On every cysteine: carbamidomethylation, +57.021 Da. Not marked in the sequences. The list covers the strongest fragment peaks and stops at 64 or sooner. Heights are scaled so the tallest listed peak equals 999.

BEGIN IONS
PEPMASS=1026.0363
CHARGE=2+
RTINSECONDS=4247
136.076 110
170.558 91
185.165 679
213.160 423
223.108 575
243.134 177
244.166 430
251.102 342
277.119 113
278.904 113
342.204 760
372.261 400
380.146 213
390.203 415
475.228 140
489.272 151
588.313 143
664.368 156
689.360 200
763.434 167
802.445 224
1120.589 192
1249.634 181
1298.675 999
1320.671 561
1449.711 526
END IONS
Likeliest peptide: VIEFLEAEEVEVYEKPK (confident)
Mods: none | Molecular formula: C95H147N19O31 | Mass error: +3.4 ppm | Bond coverage: 11 of 16 | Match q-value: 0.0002 | Source protein: Titin (Ttn, A2ASS6) | Neutral mass: 2050.058 Da | Order not shown by the fragments: V1-I2, E9-E11, Y13-E14, P16-K17
Peak identities: y2 at 244.166 | y3 at 372.261 | y5 at 664.368 | y6 at 763.434 | y9 at 1120.589 | y10 at 1249.634 | y11 at 1320.671 | y12 at 1449.711 | b2 at 213.160 | b3 at 342.204 | b4 at 489.272 | a2 at 185.165 | internal IE at 243.134 | internal EF at 277.119 | internal IEF at 390.203 | immonium Y at 136.076

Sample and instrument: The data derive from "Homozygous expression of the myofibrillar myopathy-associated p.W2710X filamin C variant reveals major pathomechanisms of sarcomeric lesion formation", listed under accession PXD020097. Sample source (organism): Mus musculus. The study examines homozygous knock-in mice carrying the myofibrillar myopathy-associated filamin C p.W2711X truncation to uncover mechanisms of sarcomeric lesion formation. Type I and type II fibers were laser-microdissected from soleus muscle of homozygous and wild-type mice and compared by label-free spectral-counting proteomics. Conditions of this sample: material: soleus muscle fiber sarcoplasm, laser-microdissected; extract: tryptic digest. Proteins were cut into peptides with trypsin. Instrument used: Q Exactive.